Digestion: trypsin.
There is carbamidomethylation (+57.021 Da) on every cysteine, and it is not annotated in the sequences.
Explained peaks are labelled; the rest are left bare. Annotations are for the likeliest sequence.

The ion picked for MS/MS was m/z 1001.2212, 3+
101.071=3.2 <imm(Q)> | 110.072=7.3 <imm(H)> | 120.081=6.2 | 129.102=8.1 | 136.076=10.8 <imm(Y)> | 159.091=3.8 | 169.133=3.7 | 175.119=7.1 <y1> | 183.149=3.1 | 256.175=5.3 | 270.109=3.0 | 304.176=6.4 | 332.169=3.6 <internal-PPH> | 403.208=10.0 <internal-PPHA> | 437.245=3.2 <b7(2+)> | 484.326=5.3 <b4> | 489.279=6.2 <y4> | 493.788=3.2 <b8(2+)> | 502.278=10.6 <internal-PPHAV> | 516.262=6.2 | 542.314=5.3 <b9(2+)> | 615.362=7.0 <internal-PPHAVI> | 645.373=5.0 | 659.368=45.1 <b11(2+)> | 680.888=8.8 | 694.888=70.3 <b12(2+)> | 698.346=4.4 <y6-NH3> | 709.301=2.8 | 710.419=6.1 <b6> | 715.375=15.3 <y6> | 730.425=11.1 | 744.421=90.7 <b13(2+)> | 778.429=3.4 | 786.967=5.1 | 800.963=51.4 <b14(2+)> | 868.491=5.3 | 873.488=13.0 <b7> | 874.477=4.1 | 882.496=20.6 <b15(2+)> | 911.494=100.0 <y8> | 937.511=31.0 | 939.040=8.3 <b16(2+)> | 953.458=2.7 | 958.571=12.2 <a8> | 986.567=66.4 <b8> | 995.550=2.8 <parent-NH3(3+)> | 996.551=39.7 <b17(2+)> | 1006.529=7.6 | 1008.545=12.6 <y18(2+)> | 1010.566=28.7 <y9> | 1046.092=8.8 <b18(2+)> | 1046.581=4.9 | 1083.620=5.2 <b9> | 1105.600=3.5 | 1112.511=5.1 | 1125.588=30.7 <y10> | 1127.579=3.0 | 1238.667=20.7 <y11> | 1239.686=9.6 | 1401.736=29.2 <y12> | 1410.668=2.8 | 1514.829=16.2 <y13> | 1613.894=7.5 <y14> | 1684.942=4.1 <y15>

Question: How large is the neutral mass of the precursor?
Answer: Computed: 3000.642 Da. Method: (m/z − 1.00728) × 3.

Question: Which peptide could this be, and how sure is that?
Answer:
1) RLTLPEYLPPHAVIYIDVPVPEVQSR (almost certain)

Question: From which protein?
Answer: NADH dehydrogenase [ubiquinone] 1 alpha subcomplex subunit 10, mitochondrial (Ndufa10, Q99LC3), residues 192 to 217.

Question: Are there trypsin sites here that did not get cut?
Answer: 1 found, after R1.

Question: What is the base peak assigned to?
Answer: You are looking at y8 at m/z 911.494, which corresponds to the last 8 residues (PVPEVQSR), charge 1+.